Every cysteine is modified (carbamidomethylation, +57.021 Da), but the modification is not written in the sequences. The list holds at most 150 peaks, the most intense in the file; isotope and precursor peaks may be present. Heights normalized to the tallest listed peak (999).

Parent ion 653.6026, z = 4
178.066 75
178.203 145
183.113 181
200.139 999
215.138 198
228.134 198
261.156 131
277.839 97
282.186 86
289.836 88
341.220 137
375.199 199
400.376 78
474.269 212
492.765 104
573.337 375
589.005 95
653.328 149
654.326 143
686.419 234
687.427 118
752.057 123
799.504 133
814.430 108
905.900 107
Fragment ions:
- 261.156: y2 +NK
- 375.199: y3 +N
- 474.269: y4 +V
- 573.337: y5 +V
- 686.419: y6 +I
- 799.504: y7 +L
- 228.134: b2 +NL
- 341.220: b3 +L
- 200.139: a2
- 687.427: y6 iso1
Proposed peptides:
1) NLLEDDEEELKKDLQLIVVNNK (0.90)
Modifications: none | Molecular formula: C113H191N29O41 | Mass error: +2.3 ppm | Share of listed intensity explained: 61% | Cleavages seen: 8 of 21 | Taxon: Saccharomyces cerevisiae

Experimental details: Organism of origin: Saccharomyces cerevisiae. Sample details: method: Orbitrap Fusion Lumos, C-terminal FLAG tag dataset. The digest was prepared with trypsin.